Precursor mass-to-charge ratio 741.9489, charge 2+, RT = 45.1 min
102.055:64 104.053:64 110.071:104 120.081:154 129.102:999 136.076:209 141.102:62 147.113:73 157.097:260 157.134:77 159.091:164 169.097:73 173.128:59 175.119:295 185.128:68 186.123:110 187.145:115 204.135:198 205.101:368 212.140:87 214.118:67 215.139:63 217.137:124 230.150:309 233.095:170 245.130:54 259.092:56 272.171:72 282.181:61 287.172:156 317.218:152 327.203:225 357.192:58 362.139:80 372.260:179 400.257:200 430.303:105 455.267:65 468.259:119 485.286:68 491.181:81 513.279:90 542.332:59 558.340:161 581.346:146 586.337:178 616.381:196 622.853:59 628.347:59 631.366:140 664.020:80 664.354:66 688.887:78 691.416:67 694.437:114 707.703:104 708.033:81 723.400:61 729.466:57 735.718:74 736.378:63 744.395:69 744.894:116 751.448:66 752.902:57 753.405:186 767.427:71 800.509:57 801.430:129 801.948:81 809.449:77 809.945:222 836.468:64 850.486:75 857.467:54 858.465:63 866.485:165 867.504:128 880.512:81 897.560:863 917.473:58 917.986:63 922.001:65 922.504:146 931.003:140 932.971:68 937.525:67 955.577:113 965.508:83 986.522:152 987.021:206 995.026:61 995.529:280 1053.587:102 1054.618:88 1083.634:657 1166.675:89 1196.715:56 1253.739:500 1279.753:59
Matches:
#1 TKGIWPAIWLLGK (confident)
Modified residues: none | Molecular formula: C74H115N17O15 | Bonds covered: 12 of 12 | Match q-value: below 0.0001 | Organism: Akkermansia muciniphila | Observed mass: 1481.883 Da | Residues the ladder does not order: none
Peak assignments: 129.102 is y1-H2O | 897.560 is y8 | 1083.634 is y9 | 1253.739 is y11 | 230.150 is b2 | 400.257 is b4 | 204.135 is y2 | 616.381 is y5 | 372.260 is a4 | 586.337 is b5 | 159.091 is immonium W | 558.340 is a5 | 287.172 is b3 | 317.218 is y3 | 581.346 is int(PAIWL) | 867.504 is b8 | 468.259 is int(IWPA) | 186.123 is y2-H2O | 430.303 is y4 | 1053.587 is b9 | 1166.675 is b10 | 212.140 is b2-H2O | 850.486 is b8-NH3 | 147.113 is y1 | 485.286 is int(KGIW) | 691.416 is y12^2 | 282.181 is int(PAI) | 1279.753 is b11 | 357.192 is int(GIW) | 729.466 is y6 | 800.509 is y7 | 1196.715 is y10

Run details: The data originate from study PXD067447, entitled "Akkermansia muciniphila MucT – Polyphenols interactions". Sample organism: Akkermansia muciniphila ATCC BAA-835. Sample details: strain: MucT (ATCC BAA-835); material: cells; medium: basal medium; treatment: vehicle control; time: 21 h. The proteins were cleaved with trypsin. Instrument and fragmentation method: Orbitrap Exploris 480, HCD.